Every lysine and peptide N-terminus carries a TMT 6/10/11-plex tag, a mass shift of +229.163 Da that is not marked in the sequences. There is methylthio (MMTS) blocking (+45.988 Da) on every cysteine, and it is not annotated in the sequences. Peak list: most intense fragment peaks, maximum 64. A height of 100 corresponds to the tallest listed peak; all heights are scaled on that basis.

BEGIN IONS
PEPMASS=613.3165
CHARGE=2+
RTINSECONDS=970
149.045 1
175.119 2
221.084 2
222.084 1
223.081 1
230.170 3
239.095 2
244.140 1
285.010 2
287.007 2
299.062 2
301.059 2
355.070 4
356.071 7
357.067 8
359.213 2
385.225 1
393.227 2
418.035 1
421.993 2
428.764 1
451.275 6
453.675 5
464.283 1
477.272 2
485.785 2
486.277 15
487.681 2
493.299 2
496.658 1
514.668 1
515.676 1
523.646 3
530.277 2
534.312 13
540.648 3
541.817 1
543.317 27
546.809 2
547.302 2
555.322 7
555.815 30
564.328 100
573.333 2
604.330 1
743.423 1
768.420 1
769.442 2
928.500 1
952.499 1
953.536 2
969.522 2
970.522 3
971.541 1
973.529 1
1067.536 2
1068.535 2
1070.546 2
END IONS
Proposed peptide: EGNVRVS[+79.9663]R - 0.99
PTMs: phosphorylation on S7; Chemical formula: C44[13C]4H86N16[15N]O18P; Calculated mass: 1224.6179 Da; Precursor mass error: +0.5 ppm; Explained intensity: 40%; Backbone bonds with an ion: 4 of 7; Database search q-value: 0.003; Observed mass: 1224.618 Da
Fragment matches: 175.119: y(1); 230.170: cleaved tag; 244.140: y(2)-H3PO4; 359.213: b(1); 385.225: y(7)-H3PO4 2+; 393.227: b(5) 2+; 477.272: b(7)-H3PO4 2+; 530.277: b(3); 564.328: p-H3PO4 2+; 768.420: b(5)-NH3; 769.442: y(7)-H3PO4; 953.536: b(7)-H3PO4

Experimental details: The sample originates from Mus musculus. Sample conditions: strain: C57BL/6J; material: quadriceps muscle; extract: TiO2 phosphopeptide enrichment (acetyl-lysine flow-through); sex: male; mixed groups: young, aged, aged + Corylin, pooled reference. Digestion: trypsin. Instrument of acquisition: Orbitrap Fusion Lumos.